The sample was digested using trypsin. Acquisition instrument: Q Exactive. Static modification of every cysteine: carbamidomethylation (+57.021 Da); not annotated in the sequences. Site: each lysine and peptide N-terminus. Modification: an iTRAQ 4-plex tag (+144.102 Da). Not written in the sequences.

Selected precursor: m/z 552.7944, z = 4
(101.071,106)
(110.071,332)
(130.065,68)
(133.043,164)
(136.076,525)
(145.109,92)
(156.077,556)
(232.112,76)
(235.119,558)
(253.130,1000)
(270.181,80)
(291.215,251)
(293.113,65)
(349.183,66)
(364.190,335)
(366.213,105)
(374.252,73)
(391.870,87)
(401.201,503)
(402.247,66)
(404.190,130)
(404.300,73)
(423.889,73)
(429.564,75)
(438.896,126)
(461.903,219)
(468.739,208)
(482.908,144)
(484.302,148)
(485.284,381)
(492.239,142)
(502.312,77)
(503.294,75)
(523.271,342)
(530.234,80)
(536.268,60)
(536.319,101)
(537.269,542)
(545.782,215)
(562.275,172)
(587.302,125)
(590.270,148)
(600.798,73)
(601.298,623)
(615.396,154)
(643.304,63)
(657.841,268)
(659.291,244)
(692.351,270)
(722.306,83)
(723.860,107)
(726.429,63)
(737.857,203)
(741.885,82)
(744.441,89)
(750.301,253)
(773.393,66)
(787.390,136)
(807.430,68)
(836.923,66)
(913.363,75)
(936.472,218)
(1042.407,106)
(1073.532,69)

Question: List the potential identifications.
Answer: KTCEEHQLCVVAVLPH
Confidence in the match: 0.99
Competing matches: none

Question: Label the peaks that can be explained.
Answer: {"y2": 253.13, "b7++": 601.30, "y2-H2O": 235.12, "y1": 156.08, "b6++": 537.27, "b7+++": 401.20, "imm. H": 110.07, "b8++": 657.84, "b5": 936.47, "b5++": 468.74, "b9++": 737.86, "imm. C(cam)": 133.04, "b9+++": 492.24, "b10++": 787.39, "b8+++": 438.90, "imm. Q": 101.07, "y3": 366.21, "y5": 536.32, "whole tag": 145.11, "VVA internal": 270.18, "b6": 1073.53, "b4": 807.43, "b11++": 836.92}